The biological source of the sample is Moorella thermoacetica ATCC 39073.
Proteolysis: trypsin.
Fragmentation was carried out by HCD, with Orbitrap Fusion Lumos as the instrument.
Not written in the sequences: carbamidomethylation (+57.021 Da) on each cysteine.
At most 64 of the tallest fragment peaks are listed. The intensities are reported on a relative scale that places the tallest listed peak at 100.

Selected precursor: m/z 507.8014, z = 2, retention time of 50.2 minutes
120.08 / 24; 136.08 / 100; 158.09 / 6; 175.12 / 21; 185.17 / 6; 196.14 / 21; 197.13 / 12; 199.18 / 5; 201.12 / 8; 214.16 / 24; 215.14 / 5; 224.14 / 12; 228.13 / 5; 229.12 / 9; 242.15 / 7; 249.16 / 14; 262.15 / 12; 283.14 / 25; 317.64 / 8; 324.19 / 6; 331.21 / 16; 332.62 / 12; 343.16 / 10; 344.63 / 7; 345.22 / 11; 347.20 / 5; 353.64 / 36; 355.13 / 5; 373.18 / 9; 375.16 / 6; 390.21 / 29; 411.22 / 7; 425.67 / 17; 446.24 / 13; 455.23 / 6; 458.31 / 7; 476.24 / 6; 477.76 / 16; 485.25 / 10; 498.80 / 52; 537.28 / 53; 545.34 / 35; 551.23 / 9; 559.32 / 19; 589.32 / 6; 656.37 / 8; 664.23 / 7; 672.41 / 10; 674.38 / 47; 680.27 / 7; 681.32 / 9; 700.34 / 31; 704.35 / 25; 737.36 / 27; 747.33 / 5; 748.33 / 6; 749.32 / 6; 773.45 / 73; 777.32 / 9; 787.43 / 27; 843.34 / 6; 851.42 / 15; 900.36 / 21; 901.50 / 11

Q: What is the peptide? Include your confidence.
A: QIVESLGLR
Conf.: almost certain, 99%

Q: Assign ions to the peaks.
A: 773.45 y7; 498.80 precursor-H2O 2+; 674.38 y6; 545.34 y5; 214.16 a2; 175.12 y1; 224.14 b2-H2O; 345.22 y3; 656.37 y6-H2O; 458.31 y4; 242.15 b2; 324.19 b3-NH3; 158.09 y1-NH3
Likely also present: LNDLIDGVR (2+, m/z 507.78): 228.13 b2; 331.21 y3; 343.16 b3; 446.24 y4; 559.32 y5; 672.41 y6; 787.43 y7